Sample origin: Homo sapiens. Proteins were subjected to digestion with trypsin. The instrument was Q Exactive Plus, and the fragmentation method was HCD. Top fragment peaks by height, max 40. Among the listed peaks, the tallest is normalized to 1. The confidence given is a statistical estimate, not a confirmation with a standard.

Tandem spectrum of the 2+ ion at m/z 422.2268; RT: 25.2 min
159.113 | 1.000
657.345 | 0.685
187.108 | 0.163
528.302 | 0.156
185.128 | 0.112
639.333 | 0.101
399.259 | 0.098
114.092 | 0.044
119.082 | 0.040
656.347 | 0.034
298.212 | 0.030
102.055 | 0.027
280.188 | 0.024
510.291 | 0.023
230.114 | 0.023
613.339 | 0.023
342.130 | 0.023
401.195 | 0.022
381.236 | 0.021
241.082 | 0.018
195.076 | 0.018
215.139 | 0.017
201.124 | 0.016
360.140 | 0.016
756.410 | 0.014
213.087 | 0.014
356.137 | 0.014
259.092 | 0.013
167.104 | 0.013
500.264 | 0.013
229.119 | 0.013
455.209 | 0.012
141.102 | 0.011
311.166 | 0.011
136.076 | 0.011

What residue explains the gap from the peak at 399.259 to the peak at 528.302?
The gap is 129.043, which matches glutamate (E), residue mass 129.043.

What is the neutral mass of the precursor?
842.439 Da; that is (m/z − 1.00728) times 2.

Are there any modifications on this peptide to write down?
Modified: yes (a heavy SILAC label on R7).

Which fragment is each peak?
185.128 y1 +R(+10), 298.212 y2 +L, 399.259 y3 +T, 528.302 y4 +E, 657.345 y5 +E, 756.410 y6 +V, 187.108 b2 +SV, 510.291 y4-18, 639.333 y5-18, 159.113 a2, 201.124 internal-VE-28, 215.139 internal-TL, 229.119 internal-VE, 241.082 internal-EE-18, 259.092 internal-EE, 342.130 internal-EET-18, 360.140 internal-EET, 102.055 immonium E

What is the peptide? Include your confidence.
SVEETLR(+10)
Match confidence: good
Not ruled out: SVEETIR(+10) [speculative]

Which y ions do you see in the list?
y1, y2, y3, y4, y5 and y6.

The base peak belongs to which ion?
The annotation at m/z 159.113 is a2, which stands for the first 2 residues (SV), charge 1+, minus CO.